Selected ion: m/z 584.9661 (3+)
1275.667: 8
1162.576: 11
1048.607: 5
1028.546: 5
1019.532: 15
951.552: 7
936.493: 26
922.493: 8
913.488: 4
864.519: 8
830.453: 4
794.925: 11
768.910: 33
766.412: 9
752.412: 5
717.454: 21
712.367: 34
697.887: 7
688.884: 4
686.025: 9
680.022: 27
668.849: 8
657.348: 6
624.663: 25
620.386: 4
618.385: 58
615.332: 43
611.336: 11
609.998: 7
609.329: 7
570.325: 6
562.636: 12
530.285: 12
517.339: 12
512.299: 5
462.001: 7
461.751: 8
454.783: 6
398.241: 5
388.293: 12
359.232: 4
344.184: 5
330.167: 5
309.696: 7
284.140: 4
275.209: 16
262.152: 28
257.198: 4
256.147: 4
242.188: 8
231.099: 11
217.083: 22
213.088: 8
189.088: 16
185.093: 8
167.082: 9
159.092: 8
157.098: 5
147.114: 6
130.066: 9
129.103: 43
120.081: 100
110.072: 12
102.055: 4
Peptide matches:
1) SEISDVYAREILDSR [good]
Formula: C74H121N21O28
Mass error: +4.3 ppm
Matched intensity: 19%
Bonds covered: 5 of 14
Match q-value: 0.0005
Taxon: Acididesulfobacillus acetoxydans
Order taken from the database: S1-E2, V6-D13, S14-R15
Peak assignments: y2 262.152 | y10++ 611.336 | y11++ 668.849 | y12++ 712.367 | y13++ 768.910 | b2 217.083 | b3 330.167 | a2 189.088 | E immonium 102.055

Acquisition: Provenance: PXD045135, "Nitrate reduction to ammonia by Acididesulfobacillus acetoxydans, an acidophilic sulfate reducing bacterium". Biological source: Acididesulfobacillus acetoxydans. The sample: strain: DSM 29876; material: cells; medium: anoxic basal medium with glycerol and yeast extract; time: mid-exponential phase; treatment: sulfate as electron acceptor (20 mM sulfate). The proteins underwent trypsin digestion. The fragmentation method was HCD, and the measurements were made on Orbitrap Exploris 480.